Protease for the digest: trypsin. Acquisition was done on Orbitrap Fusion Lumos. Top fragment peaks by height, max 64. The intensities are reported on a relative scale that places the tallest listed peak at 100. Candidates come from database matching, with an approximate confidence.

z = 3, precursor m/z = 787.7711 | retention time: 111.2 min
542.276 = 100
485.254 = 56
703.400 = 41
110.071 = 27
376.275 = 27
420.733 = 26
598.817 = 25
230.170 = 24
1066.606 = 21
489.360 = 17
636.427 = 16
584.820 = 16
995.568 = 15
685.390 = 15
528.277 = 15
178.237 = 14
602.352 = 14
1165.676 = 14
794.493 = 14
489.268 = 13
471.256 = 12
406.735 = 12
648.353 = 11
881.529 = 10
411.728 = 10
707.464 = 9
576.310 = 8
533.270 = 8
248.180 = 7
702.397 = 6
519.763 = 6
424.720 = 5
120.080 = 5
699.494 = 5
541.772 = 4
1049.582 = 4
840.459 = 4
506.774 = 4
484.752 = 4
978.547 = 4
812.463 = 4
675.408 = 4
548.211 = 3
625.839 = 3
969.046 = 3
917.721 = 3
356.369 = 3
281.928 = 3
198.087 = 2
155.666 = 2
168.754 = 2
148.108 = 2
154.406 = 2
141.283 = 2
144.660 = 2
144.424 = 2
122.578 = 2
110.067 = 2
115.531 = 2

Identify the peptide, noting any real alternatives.
[TMT6plex]-GAMLTHENIVANSSAFLK[TMT6plex] (confidence 0.99)

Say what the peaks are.
110.071  immonium H
120.080  immonium F
230.170  whole tag
376.275  y1
411.728  b6-H2O++
420.733  b6++
471.256  b3-H2O
485.254  b7++
489.268  b3
489.360  y2
533.270  b8-H2O++
542.276  b8++
598.817  b9++
602.352  b4
636.427  y3
648.353  b10++
675.408  a5
685.390  b5-H2O
703.400  b5
707.464  y4
794.493  y5
812.463  a6
840.459  b6
881.529  y6
978.547  y7-NH3
995.568  y7
1049.582  y8-NH3
1066.606  y8
1165.676  y9

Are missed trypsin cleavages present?
Missed sites: 0.

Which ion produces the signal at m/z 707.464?
The peak at m/z 707.464 belongs to y4, i.e. the last 4 residues (AFLK), charge 1+.

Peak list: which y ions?
y1, y2, y3, y4, y5, y6, y7, y8 and y9.